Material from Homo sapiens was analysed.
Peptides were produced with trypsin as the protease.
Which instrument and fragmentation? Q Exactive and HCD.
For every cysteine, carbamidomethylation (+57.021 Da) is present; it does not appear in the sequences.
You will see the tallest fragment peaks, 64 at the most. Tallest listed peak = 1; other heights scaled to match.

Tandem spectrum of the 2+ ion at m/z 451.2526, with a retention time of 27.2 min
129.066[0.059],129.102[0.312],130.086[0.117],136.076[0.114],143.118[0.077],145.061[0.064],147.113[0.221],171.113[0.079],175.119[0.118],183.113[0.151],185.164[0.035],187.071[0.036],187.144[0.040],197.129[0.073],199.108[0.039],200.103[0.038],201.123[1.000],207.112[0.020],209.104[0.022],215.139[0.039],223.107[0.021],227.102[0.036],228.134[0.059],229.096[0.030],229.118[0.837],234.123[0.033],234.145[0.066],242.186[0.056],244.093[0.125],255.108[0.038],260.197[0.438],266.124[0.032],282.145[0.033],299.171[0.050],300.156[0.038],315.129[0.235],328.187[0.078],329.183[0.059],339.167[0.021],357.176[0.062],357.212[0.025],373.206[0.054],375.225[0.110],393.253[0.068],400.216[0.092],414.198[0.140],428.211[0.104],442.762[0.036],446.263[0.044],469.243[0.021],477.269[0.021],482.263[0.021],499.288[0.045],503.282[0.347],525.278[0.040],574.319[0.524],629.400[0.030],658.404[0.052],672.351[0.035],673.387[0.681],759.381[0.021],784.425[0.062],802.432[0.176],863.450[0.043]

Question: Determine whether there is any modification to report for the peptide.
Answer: The answer is no.

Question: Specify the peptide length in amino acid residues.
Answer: The peptide has 9 residues.

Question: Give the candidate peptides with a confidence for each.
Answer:
#1 VEVAGADLK 0.99

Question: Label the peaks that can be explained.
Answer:
| m/z | ion |
|---|---|
| 147.113 | y1 |
| 260.197 | y2 |
| 375.225 | y3 |
| 446.263 | y4 |
| 503.282 | y5 |
| 574.319 | y6 |
| 673.387 | y7 |
| 802.432 | y8 |
| 229.118 | b2 |
| 328.187 | b3 |
| 129.102 | y1-H2O |
| 130.086 | y1-NH3 |
| 242.186 | y2-H2O |
| 357.212 | y3-H2O |
| 784.425 | y8-H2O |
| 201.123 | a2 |
| 129.066 | internal-AG |
| 143.118 | internal-VA-CO |
| 171.113 | internal-VA |
| 187.071 | internal-AD |
| 200.103 | internal-AGA |
| 228.134 | internal-VAG |
| 244.093 | internal-GAD |
| 282.145 | internal-EVA-H2O |
| 299.171 | internal-VAGA |
| 300.156 | internal-EVA |
| 315.129 | internal-AGAD |
| 357.176 | internal-EVAG |

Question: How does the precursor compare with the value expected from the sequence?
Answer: The error is -1.1 ppm, given a calculated m/z of 451.2531.